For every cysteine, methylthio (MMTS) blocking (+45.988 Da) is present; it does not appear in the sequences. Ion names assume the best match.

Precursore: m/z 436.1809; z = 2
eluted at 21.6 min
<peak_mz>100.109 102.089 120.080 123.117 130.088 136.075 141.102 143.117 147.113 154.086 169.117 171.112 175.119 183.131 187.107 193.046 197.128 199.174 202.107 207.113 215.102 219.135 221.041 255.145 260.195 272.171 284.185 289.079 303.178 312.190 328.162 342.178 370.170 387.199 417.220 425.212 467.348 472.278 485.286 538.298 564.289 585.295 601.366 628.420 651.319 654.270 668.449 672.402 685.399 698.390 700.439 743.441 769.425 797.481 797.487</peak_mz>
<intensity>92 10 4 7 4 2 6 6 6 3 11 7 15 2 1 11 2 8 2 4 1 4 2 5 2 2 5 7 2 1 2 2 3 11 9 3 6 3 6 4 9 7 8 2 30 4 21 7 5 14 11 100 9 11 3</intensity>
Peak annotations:
y1+ 175.119
y2+ 303.178
y3+ 417.220
y4+ 564.289
y5+ 651.319
b2+ 221.041
a2+ 193.046
immonium F 120.080
Assignment: ACSFNQR
Est. probability: 99%
Mods: only the fixed ones; Theoretical neutral mass: 870.3476 Da; Precursor error: -0.5 ppm; Intensity explained: 16%; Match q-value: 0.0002

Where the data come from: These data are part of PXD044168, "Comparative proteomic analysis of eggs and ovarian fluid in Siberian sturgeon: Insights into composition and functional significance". Source organism: Acipenser baerii. Enzyme: trypsin. Measurements were performed with Orbitrap Exploris 480 as the instrument.